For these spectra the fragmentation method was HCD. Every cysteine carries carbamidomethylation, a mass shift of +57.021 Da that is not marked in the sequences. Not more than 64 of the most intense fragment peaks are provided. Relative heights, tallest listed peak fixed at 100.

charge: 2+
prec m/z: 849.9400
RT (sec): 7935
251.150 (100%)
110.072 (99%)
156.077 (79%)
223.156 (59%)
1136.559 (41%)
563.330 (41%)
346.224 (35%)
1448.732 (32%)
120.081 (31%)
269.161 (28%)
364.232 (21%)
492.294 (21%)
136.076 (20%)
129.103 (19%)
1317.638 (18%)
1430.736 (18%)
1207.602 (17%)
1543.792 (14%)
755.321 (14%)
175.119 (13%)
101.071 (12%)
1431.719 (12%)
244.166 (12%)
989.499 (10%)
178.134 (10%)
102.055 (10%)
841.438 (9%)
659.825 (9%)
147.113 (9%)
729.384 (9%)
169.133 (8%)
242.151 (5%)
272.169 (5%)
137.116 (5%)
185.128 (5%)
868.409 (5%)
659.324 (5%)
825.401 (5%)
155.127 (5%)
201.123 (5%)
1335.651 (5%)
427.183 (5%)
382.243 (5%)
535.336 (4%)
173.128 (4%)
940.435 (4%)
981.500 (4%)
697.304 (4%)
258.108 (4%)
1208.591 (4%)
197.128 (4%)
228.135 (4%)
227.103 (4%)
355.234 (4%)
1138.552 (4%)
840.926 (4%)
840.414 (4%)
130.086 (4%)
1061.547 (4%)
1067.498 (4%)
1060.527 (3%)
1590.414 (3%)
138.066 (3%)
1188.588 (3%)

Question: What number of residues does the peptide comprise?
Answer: 15 residues long.

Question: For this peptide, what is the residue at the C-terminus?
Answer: H, that is, histidine.

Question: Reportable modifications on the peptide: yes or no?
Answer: No modifications to list.

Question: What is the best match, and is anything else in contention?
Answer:
* HLLQAPVDDAQEILH, 0.99

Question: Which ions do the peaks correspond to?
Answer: 101.071 -> immonium Q | 102.055 -> immonium E | 110.072 -> immonium H | 138.066 -> y1-H2O | 156.077 -> y1 | 169.133 -> internal PV-CO | 197.128 -> internal PV | 223.156 -> a2 | 242.151 -> internal LQ | 251.150 -> b2 | 258.108 -> internal QE | 269.161 -> y2 | 346.224 -> b3-H2O | 355.234 -> internal LLQ | 364.232 -> b3 | 382.243 -> y3 | 427.183 -> internal PVDD | 492.294 -> b4 | 535.336 -> a5 | 563.330 -> b5 | 659.324 -> b12++ | 659.825 -> y12-NH3++ | 825.401 -> y7 | 840.926 -> precursor-H2O++ | 841.438 -> precursor-NH3++ | 940.435 -> y8 | 989.499 -> b9 | 1060.527 -> b10 | 1136.559 -> y10 | 1188.588 -> b11 | 1207.602 -> y11 | 1317.638 -> b12 | 1335.651 -> y12 | 1430.736 -> b13 | 1431.719 -> y13-NH3 | 1448.732 -> y13 | 1543.792 -> b14

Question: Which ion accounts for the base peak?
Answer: m/z 251.150: b2, the first 2 residues (HL), charge 1+.